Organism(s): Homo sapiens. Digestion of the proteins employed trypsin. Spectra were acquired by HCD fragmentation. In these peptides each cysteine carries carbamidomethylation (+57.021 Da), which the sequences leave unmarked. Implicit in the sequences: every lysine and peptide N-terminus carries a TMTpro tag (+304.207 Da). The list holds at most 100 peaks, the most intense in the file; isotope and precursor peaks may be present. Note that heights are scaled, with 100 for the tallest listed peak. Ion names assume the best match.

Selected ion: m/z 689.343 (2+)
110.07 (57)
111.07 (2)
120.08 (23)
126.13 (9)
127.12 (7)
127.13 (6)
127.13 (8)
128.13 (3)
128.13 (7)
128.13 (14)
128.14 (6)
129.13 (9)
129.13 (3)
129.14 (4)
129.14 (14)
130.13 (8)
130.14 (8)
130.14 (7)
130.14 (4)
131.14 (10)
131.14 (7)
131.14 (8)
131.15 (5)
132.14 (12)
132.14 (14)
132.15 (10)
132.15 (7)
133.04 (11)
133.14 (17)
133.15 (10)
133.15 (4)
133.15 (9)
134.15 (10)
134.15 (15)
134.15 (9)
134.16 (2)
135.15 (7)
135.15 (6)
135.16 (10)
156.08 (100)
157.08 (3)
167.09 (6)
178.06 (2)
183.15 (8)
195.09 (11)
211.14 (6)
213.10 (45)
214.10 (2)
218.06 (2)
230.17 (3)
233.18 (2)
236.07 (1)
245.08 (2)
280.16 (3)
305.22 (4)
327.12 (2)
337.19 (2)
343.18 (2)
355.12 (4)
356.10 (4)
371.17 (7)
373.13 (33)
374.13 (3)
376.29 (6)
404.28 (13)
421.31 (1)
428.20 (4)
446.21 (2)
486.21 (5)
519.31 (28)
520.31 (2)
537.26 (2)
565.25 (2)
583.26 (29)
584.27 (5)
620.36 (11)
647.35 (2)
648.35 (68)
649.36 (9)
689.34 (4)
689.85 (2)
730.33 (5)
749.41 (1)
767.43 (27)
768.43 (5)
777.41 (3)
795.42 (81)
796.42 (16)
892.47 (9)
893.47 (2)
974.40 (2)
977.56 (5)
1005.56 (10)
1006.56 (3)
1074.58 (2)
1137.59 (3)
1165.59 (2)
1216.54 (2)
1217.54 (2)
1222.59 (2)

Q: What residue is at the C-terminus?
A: Histidine, written H.

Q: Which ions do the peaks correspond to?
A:
  110.07 Imm-H
  111.07 Imm-H isotope
  120.08 Imm-F
  126.13 tag reporter
  127.12 tag reporter
  127.13 tag reporter
  127.13 tag reporter
  128.13 tag reporter
  128.13 tag reporter
  128.13 tag reporter
  128.14 tag reporter
  129.13 tag reporter
  129.13 tag reporter
  129.14 tag reporter
  129.14 tag reporter
  130.13 tag reporter
  130.14 tag reporter
  130.14 tag reporter
  130.14 tag reporter
  131.14 tag reporter
  131.14 tag reporter
  131.14 tag reporter
  131.15 tag reporter
  132.14 tag reporter
  132.14 tag reporter
  132.15 tag reporter
  132.15 tag reporter
  133.04 Imm-C(cam)
  133.14 tag reporter
  133.15 tag reporter
  133.15 tag reporter
  133.15 tag reporter
  134.15 tag reporter
  134.15 tag reporter
  134.15 tag reporter
  134.16 tag reporter
  135.15 tag reporter
  135.15 tag reporter
  135.16 tag reporter
  156.08 y(1)+
  157.08 y(1)+ isotope
  183.15 int PL-CO
  195.09 y(2)-H2O+
  211.14 int PL
  213.10 y(2)+
  214.10 y(2)+ isotope
  218.06 int CG
  245.08 int DE
  305.22 whole tag
  355.12 y(3)-H2O+
  371.17 int PLC
  373.13 y(3)+
  374.13 y(3)+ isotope
  376.29 a(1)+
  404.28 b(1)+
  428.20 int PLCG
  486.21 y(4)+
  519.31 b(2)+
  520.31 b(2)+ isotope
  583.26 y(5)+
  584.27 y(5)+ isotope
  620.36 a(3)+
  648.35 b(3)+
  649.36 b(3)+ isotope
  689.34 prec++
  689.85 prec++ isotope
  730.33 y(6)+
  767.43 a(4)+
  768.43 a(4)+ isotope
  777.41 b(4)-H2O+
  795.42 b(4)+
  796.42 b(4)+ isotope
  892.47 b(5)+
  893.47 b(5)+ isotope
  974.40 y(8)+
  977.56 a(6)+
  1005.56 b(6)+
  1006.56 b(6)+ isotope
  1137.59 a(7)+
  1165.59 b(7)+

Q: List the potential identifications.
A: VDEFPLCGH, 0.99

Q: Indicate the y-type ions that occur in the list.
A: y1, y2, y3, y4, y5, y6 and y8.

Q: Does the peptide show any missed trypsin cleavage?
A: None.

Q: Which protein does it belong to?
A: Large ribosomal subunit protein uL16 (RPL10, P27635), residues 43 to 51.

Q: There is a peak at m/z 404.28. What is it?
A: The annotation at m/z 404.28 is b(1)+, which stands for the first residue (V), charge 1+.